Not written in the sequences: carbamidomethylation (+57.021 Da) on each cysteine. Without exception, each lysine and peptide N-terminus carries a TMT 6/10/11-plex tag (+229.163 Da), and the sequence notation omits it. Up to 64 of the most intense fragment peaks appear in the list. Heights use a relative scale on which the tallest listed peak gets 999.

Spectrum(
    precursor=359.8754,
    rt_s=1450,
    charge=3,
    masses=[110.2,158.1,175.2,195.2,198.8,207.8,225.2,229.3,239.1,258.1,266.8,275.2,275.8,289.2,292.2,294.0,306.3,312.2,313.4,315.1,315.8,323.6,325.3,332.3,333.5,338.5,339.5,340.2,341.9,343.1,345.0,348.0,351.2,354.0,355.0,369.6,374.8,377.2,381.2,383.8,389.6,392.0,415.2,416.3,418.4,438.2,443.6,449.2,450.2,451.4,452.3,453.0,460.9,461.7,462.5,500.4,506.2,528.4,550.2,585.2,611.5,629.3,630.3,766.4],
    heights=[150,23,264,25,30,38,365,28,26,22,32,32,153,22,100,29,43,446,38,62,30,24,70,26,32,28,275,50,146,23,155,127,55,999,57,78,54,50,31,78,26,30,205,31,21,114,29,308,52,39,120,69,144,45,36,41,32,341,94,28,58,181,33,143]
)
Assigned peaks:
- imm H, 110.2
- y1-NH3, 158.1
- y1, 175.2
- y3++, 225.2
- y4++, 275.8
- y2, 312.2
- y5++, 332.3
- precursor-H2O+++, 354.0
- b6++, 383.8
- b3, 415.2
- b3 13C, 416.3
- y3, 449.2
- y3 13C, 450.2
- b7++, 452.3
- b4, 528.4
- y4, 550.2
- b5, 629.3
- b5 13C, 630.3
- b6, 766.4
Rank 1: AGGLTHHR
Estimated probability: 99%
Modified residues: only the fixed ones
Monoisotopic mass: 1076.6042 Da
Explained intensity: 61%
Backbone bonds with an ion: 5 of 7
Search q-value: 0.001
Precursor neutral mass: 1076.604 Da
Peptide ends: one end was not made by the enzyme

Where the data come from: Sampled organism(s): Paratrimastix pyriformis. Recorded for this sample: material: cells; tmt channels: differential centrifugation subcellular fractions (LOPIT). Peptides were generated by digestion with trypsin. The measurements used Orbitrap Fusion as the mass spectrometer and CID for fragmentation. MS2 resolution: low (0.5 m/z tolerance).